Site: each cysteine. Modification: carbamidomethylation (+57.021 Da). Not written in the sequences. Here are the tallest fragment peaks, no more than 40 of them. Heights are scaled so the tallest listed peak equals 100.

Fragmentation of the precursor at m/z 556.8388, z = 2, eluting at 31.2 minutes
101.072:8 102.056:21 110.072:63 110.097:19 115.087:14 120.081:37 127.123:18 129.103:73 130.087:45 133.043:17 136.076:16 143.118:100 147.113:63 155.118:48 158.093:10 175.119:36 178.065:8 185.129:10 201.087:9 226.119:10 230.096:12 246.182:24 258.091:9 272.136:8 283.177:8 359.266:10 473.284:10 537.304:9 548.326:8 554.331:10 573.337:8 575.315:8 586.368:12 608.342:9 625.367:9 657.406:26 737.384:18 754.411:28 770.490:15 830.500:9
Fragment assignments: 147.113 (y1), 246.182 (y2), 359.266 (y3), 830.500 (y8), 155.118 (b1), 283.177 (b2), 554.331 (b5), 625.367 (b6), 754.411 (b7), 129.103 (y1-H2O), 130.087 (y1-NH3), 537.304 (b5-NH3), 608.342 (b6-NH3), 737.384 (b7-NH3), 127.123 (a1), 548.326 (p-NH3++), 101.072 (imm(Q)), 102.056 (imm(E))
Sequence: [Delta:H(2)C(2)]-KQSALAELVK
Confidence: 0.85
Modifications: an acetaldehyde adduct on the N-terminus | Theoretical neutral mass: 1111.6601 Da | Mass error: +2.6 ppm | Protein match: Albumin (ALB, P35747) | Position in protein: 548-557 | Protein's organism: Equus caballus | Residues whose order the peaks leave open: S3-L5

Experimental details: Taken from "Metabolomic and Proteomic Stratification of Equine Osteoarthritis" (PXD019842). The sample was taken from Equus caballus. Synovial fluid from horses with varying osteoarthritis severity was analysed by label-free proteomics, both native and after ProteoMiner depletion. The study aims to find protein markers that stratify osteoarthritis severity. Recorded for this sample: material: synovial fluid; extract: native (no depletion). Digestion was done with trypsin. The mass spectrometer was Q Exactive.